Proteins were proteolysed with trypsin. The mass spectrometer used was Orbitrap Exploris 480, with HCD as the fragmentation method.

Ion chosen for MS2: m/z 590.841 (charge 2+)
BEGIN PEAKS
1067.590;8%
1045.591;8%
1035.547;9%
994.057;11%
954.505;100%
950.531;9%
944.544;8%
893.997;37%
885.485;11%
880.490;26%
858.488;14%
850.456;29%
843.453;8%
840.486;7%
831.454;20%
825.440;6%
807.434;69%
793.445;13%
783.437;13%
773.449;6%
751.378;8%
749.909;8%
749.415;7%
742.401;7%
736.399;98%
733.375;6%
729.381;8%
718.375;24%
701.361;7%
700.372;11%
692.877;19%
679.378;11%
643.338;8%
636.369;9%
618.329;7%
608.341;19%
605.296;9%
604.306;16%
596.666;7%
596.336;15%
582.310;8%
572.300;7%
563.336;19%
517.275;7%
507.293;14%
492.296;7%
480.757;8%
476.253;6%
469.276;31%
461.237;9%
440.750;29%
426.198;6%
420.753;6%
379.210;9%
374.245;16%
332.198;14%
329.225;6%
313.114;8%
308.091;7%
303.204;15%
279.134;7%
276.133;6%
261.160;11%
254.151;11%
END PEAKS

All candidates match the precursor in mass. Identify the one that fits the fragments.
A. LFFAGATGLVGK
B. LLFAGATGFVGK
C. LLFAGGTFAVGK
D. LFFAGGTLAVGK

Best fit: B

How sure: almost certain, 99%
Annotation:
y3	303.204
y5	507.293
y6	608.341
y7	679.378
y8	736.399
y9	807.434
y10	954.505
y11	1067.590
b3	374.245
int. FAG	276.133
int. LFA	332.198
Probable second peptide in the scan: MNESIAMVRANVTLLEKENAK (4+), giving y4 461.237, y6 718.375, y7 831.454, y8 944.544, y9 1045.591